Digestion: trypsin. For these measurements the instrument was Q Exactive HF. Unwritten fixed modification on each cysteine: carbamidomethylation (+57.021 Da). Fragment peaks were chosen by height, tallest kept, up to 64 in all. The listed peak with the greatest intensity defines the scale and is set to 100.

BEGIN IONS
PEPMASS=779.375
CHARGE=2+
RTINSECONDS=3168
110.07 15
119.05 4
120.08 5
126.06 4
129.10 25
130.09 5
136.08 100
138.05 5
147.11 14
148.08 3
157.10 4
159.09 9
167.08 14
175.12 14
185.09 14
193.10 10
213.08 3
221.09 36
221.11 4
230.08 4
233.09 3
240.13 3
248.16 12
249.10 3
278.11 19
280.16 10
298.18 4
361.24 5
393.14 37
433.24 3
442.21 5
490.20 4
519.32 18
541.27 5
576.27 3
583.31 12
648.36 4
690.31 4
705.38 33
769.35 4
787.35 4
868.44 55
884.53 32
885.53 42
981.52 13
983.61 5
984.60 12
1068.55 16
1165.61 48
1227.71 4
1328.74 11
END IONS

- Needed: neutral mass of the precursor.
  M = (m/z − 1.00728) × 2 = 1556.735 Da.

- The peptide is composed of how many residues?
  Number of residues: 15.

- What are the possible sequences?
  YGGDPSIYGEGTLTK, 0.99

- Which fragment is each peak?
  immonium Y = 136.08 | y8 = 868.44 | y11 = 1165.61 | b4 = 393.14 | b2 = 221.09 | y7 = 705.38 | y1-H2O = 129.10 | b3 = 278.11 | y5 = 519.32 | y10 = 1068.55 | int PS-H2O = 167.08 | int PS = 185.09 | y1 = 147.11 | y9 = 981.52 | y2 = 248.16 | y11++ = 583.31 | a2 = 193.10 | int PSI-H2O = 280.16 | y3 = 361.24 | y1-NH3 = 130.09 | int PSI = 298.18 | b7 = 690.31 | int PS-CO = 157.10 | b5 = 490.20 | int GGD = 230.08 | y6 = 648.36 | int DP = 213.08

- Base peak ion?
  The ion immonium Y gives the peak at m/z 136.08; it corresponds to the immonium ion of tyrosine.